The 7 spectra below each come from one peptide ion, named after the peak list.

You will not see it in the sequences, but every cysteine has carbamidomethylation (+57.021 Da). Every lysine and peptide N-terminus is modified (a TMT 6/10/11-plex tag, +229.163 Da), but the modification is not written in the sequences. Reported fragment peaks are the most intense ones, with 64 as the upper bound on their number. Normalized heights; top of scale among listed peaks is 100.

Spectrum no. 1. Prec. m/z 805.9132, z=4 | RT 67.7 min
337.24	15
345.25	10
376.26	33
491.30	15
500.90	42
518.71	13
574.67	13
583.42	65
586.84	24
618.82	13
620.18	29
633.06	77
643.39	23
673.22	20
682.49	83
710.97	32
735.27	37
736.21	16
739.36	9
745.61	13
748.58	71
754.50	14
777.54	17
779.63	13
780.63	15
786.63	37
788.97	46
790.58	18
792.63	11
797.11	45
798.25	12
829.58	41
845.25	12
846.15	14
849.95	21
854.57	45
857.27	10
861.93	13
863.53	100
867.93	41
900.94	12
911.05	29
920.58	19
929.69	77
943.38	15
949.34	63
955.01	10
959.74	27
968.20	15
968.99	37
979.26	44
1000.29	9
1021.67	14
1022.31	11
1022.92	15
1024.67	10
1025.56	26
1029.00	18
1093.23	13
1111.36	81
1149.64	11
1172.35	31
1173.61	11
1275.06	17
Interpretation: DGRDHIIEVVGSSMPLIGDHQDEDK
Estimated probability: 99%
Could also be: nothing close
Marked peaks:
337.24	15	b4^2
345.25	10	b1
376.26	33	y1
491.30	15	y2
500.90	42	y6^2
518.71	13	b7^2
574.67	13	?
583.42	65	b8^2
586.84	24	y8^2
618.82	13	?
620.18	29	y3
633.06	77	b9^2
643.39	23	y9^2
673.22	20	b4
682.49	83	b10^2
710.97	32	b11^2
735.27	37	y4
736.21	16	y4 13C
739.36	9	?
745.61	13	?
748.58	71	y11^2
754.50	14	b12^2
777.54	17	?
779.63	13	?
780.63	15	?
786.63	37	?
788.97	46	b13-H2O^2
790.58	18	?
792.63	11	?
797.11	45	?
798.25	12	?
829.58	41	b21^3
845.25	12	y5-H2O
846.15	14	?
849.95	21	?
854.57	45	b14-H2O^2
857.27	10	y13^2
861.93	13	?
863.53	100	b14^2 or y5
867.93	41	b22^3
900.94	12	y14^2
911.05	29	?
920.58	19	?
929.69	77	y15^2
943.38	15	?
949.34	63	b24^3
955.01	10	?
959.74	27	?
968.20	15	?
968.99	37	b16^2
979.26	44	y16^2
1000.29	9	y6
1021.67	14	?
1022.31	11	?
1022.92	15	?
1024.67	10	?
1025.56	26	?
1029.00	18	y17^2
1093.23	13	y18^2
1111.36	81	b19^2
1149.64	11	y19^2
1172.35	31	y8
1173.61	11	?
1275.06	17	y21^2

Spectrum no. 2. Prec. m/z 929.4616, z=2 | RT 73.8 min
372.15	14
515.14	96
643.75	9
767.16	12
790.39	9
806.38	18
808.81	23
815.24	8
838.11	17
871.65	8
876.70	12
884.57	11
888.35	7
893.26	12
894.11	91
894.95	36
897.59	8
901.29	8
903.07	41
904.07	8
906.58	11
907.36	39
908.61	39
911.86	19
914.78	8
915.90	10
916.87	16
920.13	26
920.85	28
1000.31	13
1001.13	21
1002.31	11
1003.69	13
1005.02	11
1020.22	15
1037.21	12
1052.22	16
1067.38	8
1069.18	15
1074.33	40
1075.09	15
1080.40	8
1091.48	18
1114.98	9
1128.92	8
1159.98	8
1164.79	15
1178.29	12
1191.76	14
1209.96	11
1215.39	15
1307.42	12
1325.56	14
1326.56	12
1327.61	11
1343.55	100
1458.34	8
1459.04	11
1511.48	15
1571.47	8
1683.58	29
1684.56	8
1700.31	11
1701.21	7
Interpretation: GLDQYTLASFGEGDR
Estimated probability: 99%
Could also be: nothing close
Marked peaks:
372.15	14	a2
515.14	96	b3
643.75	9	?
767.16	12	y7
790.39	9	?
806.38	18	b5
808.81	23	?
815.24	8	?
838.11	17	y8
871.65	8	?
876.70	12	?
884.57	11	?
888.35	7	?
893.26	12	?
894.11	91	?
894.95	36	?
897.59	8	?
901.29	8	?
903.07	41	?
904.07	8	?
906.58	11	?
907.36	39	b6
908.61	39	?
911.86	19	?
914.78	8	?
915.90	10	?
916.87	16	?
920.13	26	prec-H2O^2
920.85	28	?
1000.31	13	?
1001.13	21	?
1002.31	11	?
1003.69	13	?
1005.02	11	?
1020.22	15	b7
1037.21	12	?
1052.22	16	y10
1067.38	8	?
1069.18	15	?
1074.33	40	b8-NH3
1075.09	15	?
1080.40	8	?
1091.48	18	b8
1114.98	9	?
1128.92	8	?
1159.98	8	?
1164.79	15	?
1178.29	12	b9
1191.76	14	?
1209.96	11	?
1215.39	15	y11
1307.42	12	b10-H2O
1325.56	14	b10
1326.56	12	b10 13C
1327.61	11	?
1343.55	100	y12
1458.34	8	y13
1459.04	11	?
1511.48	15	b12
1571.47	8	y14
1683.58	29	b14
1684.56	8	b14 13C
1700.31	11	?
1701.21	7	?

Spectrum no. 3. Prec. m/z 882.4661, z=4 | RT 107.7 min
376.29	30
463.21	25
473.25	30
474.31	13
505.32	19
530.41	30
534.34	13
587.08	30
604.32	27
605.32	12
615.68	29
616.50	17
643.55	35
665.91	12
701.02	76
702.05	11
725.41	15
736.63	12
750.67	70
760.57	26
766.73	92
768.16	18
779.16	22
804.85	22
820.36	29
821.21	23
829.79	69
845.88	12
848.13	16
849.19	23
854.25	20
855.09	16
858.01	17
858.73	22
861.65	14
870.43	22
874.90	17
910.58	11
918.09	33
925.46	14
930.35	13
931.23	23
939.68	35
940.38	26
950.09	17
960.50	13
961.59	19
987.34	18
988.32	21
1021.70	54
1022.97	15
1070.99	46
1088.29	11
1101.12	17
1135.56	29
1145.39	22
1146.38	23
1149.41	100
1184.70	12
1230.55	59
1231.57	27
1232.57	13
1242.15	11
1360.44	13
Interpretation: SALWAAQSDAPPLAVAPTASDAASVTGEQASK
Estimated probability: 90%
Could also be: nothing close
Marked peaks:
376.29	30	y1
463.21	25	y2
473.25	30	a3
474.31	13	?
505.32	19	?
530.41	30	?
534.34	13	y3
587.08	30	?
604.32	27	?
605.32	12	?
615.68	29	?
616.50	17	?
643.55	35	?
665.91	12	?
701.02	76	?
702.05	11	?
725.41	15	?
736.63	12	?
750.67	70	?
760.57	26	?
766.73	92	?
768.16	18	?
779.16	22	?
804.85	22	?
820.36	29	?
821.21	23	?
829.79	69	?
845.88	12	?
848.13	16	?
849.19	23	?
854.25	20	?
855.09	16	?
858.01	17	?
858.73	22	?
861.65	14	?
870.43	22	?
874.90	17	y16^2
910.58	11	y17^2
918.09	33	?
925.46	14	?
930.35	13	?
931.23	23	?
939.68	35	?
940.38	26	?
950.09	17	?
960.50	13	y18^2
961.59	19	?
987.34	18	?
988.32	21	?
1021.70	54	?
1022.97	15	?
1070.99	46	?
1088.29	11	?
1101.12	17	?
1135.56	29	y9
1145.39	22	?
1146.38	23	?
1149.41	100	y22^2
1184.70	12	y23^2
1230.55	59	b10
1231.57	27	b10 13C
1232.57	13	?
1242.15	11	y24^2
1360.44	13	?

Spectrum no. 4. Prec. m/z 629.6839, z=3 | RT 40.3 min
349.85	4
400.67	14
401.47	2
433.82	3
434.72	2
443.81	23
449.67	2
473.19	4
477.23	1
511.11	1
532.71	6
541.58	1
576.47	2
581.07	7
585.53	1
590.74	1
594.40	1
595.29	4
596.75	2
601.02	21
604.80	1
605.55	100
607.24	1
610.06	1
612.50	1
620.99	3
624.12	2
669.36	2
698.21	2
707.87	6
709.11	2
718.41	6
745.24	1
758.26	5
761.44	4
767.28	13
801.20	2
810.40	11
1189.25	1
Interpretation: AYQDQVSPAPGAPK
Estimated probability: 90%
Could also be: nothing close
Marked peaks:
349.85	4	y5^2
400.67	14	?
401.47	2	?
433.82	3	y7^2
434.72	2	?
443.81	23	?
449.67	2	?
473.19	4	y2
477.23	1	?
511.11	1	?
532.71	6	?
541.58	1	?
576.47	2	?
581.07	7	?
585.53	1	?
590.74	1	?
594.40	1	?
595.29	4	b9^2
596.75	2	?
601.02	21	y4
604.80	1	?
605.55	100	?
607.24	1	?
610.06	1	?
612.50	1	?
620.99	3	?
624.12	2	?
669.36	2	?
698.21	2	?
707.87	6	b12^2
709.11	2	?
718.41	6	?
745.24	1	?
758.26	5	?
761.44	4	?
767.28	13	?
801.20	2	?
810.40	11	?
1189.25	1	?

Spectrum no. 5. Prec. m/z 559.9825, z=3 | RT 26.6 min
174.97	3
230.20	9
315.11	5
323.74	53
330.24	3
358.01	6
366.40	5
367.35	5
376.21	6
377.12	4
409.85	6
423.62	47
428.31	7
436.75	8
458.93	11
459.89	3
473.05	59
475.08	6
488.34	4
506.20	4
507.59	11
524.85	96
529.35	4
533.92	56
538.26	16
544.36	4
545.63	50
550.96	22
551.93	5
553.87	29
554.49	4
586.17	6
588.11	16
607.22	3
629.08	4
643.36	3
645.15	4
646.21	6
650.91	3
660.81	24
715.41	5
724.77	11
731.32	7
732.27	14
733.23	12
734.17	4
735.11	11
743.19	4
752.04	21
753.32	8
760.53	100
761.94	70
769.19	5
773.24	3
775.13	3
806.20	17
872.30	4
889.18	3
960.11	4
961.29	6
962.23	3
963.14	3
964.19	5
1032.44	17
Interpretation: QTEFAPEGGKR
Estimated probability: 99%
Could also be: nothing close
Marked peaks:
174.97	3	y1
230.20	9	b2^2
315.11	5	?
323.74	53	y4^2
330.24	3	?
358.01	6	b1
366.40	5	?
367.35	5	?
376.21	6	?
377.12	4	?
409.85	6	?
423.62	47	?
428.31	7	?
436.75	8	y6^2
458.93	11	b2
459.89	3	b2 13C
473.05	59	?
475.08	6	?
488.34	4	?
506.20	4	?
507.59	11	b7-H2O^2
524.85	96	?
529.35	4	?
533.92	56	?
538.26	16	?
544.36	4	?
545.63	50	y8^2 or b8^2
550.96	22	?
551.93	5	?
553.87	29	prec-H2O^3
554.49	4	?
586.17	6	?
588.11	16	b3
607.22	3	?
629.08	4	?
643.36	3	?
645.15	4	?
646.21	6	y4
650.91	3	?
660.81	24	y10^2
715.41	5	?
724.77	11	?
731.32	7	?
732.27	14	?
733.23	12	?
734.17	4	?
735.11	11	b4
743.19	4	?
752.04	21	b10^2
753.32	8	?
760.53	100	?
761.94	70	?
769.19	5	?
773.24	3	?
775.13	3	y5
806.20	17	b5
872.30	4	y6
889.18	3	?
960.11	4	?
961.29	6	?
962.23	3	?
963.14	3	?
964.19	5	?
1032.44	17	b7

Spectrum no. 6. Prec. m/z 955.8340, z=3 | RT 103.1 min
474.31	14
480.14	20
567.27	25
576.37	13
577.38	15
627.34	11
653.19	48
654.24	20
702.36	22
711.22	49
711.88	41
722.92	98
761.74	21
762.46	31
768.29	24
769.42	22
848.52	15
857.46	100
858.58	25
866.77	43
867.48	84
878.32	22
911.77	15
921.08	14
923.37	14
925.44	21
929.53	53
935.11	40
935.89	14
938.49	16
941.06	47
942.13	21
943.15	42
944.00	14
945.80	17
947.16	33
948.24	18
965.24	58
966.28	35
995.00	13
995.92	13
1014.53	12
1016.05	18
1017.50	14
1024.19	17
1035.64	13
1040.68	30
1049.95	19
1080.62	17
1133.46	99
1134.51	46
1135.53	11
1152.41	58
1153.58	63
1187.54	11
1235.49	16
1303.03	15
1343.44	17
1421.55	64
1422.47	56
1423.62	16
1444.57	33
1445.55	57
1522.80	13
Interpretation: DEPPPLSPAPLTPATPSSLDPFFSR
Estimated probability: 90%
Could also be: nothing close
Marked peaks:
474.31	14	?
480.14	20	?
567.27	25	b9^2
576.37	13	?
577.38	15	?
627.34	11	y11^2
653.19	48	y5
654.24	20	y5 13C
702.36	22	y13-H2O^2
711.22	49	y13^2
711.88	41	?
722.92	98	b12^2
761.74	21	y14^2
762.46	31	?
768.29	24	y6
769.42	22	?
848.52	15	b15-H2O^2
857.46	100	b15^2
858.58	25	?
866.77	43	y16^2
867.48	84	?
878.32	22	b6
911.77	15	?
921.08	14	?
923.37	14	?
925.44	21	?
929.53	53	?
935.11	40	?
935.89	14	?
938.49	16	?
941.06	47	?
942.13	21	?
943.15	42	?
944.00	14	?
945.80	17	?
947.16	33	?
948.24	18	?
965.24	58	b7
966.28	35	b7 13C
995.00	13	?
995.92	13	?
1014.53	12	?
1016.05	18	?
1017.50	14	?
1024.19	17	?
1035.64	13	?
1040.68	30	b19-H2O^2
1049.95	19	b19^2
1080.62	17	?
1133.46	99	b9
1134.51	46	b9 13C
1135.53	11	?
1152.41	58	y10
1153.58	63	?
1187.54	11	y23-H2O^2
1235.49	16	y11-H2O
1303.03	15	b23^2
1343.44	17	?
1421.55	64	y13
1422.47	56	y13 13C
1423.62	16	?
1444.57	33	b12
1445.55	57	?
1522.80	13	?

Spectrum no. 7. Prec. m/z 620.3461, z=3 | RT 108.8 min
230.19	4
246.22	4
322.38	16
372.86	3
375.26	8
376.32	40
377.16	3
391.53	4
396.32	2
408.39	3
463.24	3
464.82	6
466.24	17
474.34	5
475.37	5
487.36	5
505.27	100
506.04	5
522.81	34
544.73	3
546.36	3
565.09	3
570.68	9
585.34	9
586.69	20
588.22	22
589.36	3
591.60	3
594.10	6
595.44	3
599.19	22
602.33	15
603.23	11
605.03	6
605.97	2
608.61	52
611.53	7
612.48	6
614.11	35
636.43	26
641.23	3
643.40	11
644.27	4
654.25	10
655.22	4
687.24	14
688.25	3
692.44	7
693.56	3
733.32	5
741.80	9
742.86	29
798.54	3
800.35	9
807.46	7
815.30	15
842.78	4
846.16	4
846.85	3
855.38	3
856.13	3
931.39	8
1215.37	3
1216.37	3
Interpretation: ELISQMLQVNVEAR
Estimated probability: 99%
Could also be: nothing close
Marked peaks:
230.19	4	?
246.22	4	?
322.38	16	?
372.86	3	?
375.26	8	y3
376.32	40	?
377.16	3	?
391.53	4	?
396.32	2	?
408.39	3	?
463.24	3	?
464.82	6	y8^2
466.24	17	b6^2
474.34	5	?
475.37	5	?
487.36	5	?
505.27	100	?
506.04	5	?
522.81	34	b7^2
544.73	3	?
546.36	3	?
565.09	3	?
570.68	9	?
585.34	9	b3 or y10-H2O^2
586.69	20	b8^2
588.22	22	y5
589.36	3	y5 13C
591.60	3	?
594.10	6	?
595.44	3	?
599.19	22	?
602.33	15	?
603.23	11	?
605.03	6	?
605.97	2	?
608.61	52	?
611.53	7	?
612.48	6	?
614.11	35	prec-H2O^3
636.43	26	b9^2
641.23	3	?
643.40	11	?
644.27	4	?
654.25	10	b4-H2O
655.22	4	b4-H2O 13C
687.24	14	y6
688.25	3	y6 13C
692.44	7	?
693.56	3	?
733.32	5	?
741.80	9	y13-H2O^2
742.86	29	b11^2
798.54	3	?
800.35	9	b5
807.46	7	b12^2
815.30	15	y7
842.78	4	?
846.16	4	?
846.85	3	?
855.38	3	?
856.13	3	?
931.39	8	b6
1215.37	3	?
1216.37	3	?

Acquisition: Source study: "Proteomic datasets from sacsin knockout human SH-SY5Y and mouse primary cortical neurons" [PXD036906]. The biological material was derived from Mus musculus. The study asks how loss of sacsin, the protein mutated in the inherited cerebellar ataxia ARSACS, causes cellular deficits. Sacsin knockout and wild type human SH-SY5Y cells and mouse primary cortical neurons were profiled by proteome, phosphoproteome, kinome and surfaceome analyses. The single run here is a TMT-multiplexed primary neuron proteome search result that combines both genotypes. The sample was digested using trypsin. MS2 fragmentation method: CID. Expect fragment mass errors of up to 0.5 m/z.